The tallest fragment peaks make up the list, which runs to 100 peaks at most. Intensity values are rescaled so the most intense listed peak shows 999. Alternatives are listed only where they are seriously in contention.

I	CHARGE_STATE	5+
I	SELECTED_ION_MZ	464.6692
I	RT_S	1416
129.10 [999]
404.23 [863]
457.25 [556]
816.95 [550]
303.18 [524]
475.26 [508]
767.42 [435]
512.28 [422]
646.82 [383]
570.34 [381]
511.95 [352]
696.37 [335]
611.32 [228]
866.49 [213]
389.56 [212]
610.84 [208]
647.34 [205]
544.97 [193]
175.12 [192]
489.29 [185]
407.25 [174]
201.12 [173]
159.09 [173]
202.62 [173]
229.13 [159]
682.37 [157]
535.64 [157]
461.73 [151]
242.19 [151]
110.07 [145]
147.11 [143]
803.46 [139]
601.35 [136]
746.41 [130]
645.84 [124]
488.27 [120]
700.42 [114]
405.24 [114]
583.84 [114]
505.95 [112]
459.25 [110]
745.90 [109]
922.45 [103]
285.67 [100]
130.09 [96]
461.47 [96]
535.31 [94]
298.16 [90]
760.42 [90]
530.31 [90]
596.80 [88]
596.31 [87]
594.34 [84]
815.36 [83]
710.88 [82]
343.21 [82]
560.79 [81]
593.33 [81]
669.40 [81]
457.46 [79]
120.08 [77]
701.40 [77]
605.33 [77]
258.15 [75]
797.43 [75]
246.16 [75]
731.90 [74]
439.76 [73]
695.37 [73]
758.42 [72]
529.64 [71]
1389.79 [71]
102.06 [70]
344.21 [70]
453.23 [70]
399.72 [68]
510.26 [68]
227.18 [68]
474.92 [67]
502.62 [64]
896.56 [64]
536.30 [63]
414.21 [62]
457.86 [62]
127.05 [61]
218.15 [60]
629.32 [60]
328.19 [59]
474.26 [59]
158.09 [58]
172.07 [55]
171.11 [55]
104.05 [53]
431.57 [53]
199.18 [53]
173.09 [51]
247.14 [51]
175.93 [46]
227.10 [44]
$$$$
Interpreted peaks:
- y4, 404.23
- y5-H2O, 457.25
- b15 2+, 816.95
- y3, 303.18
- y5, 475.26
- b14 2+, 767.42
- b14 3+ M+1, 512.28
- y6-H2O, 570.34
- b14 3+, 511.95
- b16 2+, 866.49
- b15 3+, 544.97
- y1, 175.12
- internal IS, 201.12
- y4 2+, 202.62
- y2-NH3, 229.13
- y14-NH3 2+, 682.37
- b2, 242.19
- H immonium, 110.07
- b13 3+, 488.27
- y6-H2O 2+, 285.67
- y7-H2O, 669.40
- internal EK, 258.15
- y2, 246.16
- b13 2+, 731.90
- b14-H2O 2+, 758.42
- E immonium, 102.06
- y7 2+, 344.21
- y1-NH3, 158.09
- internal AV, 171.11
- internal AT, 173.09
- internal PE, 227.10
Best match: IKTPEKELEISHGAVVLATGAR (high)
Monoisotopic mass: 2318.2958 Da; Error: +5.9 ppm; Explained intensity: 47%; Bonds covered: 10 of 21; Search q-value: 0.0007; Source protein: NADPH-dependent glutamate synthase beta chain (SAMN02745219_00786, A0A1M6CWT1); Residues: 1151-1172

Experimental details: Taxon: Desulfofundulus sp. TPOSR. Recorded for this sample: strain: TPOSR (DSM 110707); genome: GCF_011393055.1; material: cells; treatment: lactate (20 mM) as electron donor; time: mid-exponential phase. Peptides were produced with trypsin as the protease. Tandem mass spectra were obtained on Orbitrap Exploris 480 by means of HCD fragmentation.